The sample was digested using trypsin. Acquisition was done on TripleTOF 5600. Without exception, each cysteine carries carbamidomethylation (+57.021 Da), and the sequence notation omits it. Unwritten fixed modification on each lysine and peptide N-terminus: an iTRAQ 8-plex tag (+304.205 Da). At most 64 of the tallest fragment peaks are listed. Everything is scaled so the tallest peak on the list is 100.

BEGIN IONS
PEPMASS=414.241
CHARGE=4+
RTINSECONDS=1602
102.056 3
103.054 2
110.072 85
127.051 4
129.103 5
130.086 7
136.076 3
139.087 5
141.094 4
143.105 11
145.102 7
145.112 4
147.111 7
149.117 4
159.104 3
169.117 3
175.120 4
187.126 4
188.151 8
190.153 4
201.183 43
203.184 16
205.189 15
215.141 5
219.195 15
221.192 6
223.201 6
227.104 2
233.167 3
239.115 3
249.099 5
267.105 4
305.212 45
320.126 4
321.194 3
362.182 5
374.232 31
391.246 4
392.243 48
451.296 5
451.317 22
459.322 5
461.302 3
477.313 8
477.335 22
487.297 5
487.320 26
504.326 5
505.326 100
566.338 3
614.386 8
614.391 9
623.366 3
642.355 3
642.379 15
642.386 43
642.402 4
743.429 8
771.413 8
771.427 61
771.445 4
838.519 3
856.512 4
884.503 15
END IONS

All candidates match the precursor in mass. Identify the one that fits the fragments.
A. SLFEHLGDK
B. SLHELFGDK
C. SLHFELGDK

The answer is B. Count the b and y ions that match: 5 for A, 8 for B and 6 for C.

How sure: 99%
Ion assignments:
451.317  y1 +K
566.338  y2 +D
623.366  y3 +G
392.243  b1 +S
505.326  b2 +L
642.386  b3 +H
771.427  b4 +E
884.503  b5 +L
487.320  b2-H2O
477.335  a2
614.391  a3
743.429  a4
856.512  a5
102.056  immonium E
110.072  immonium H
305.212  intact tag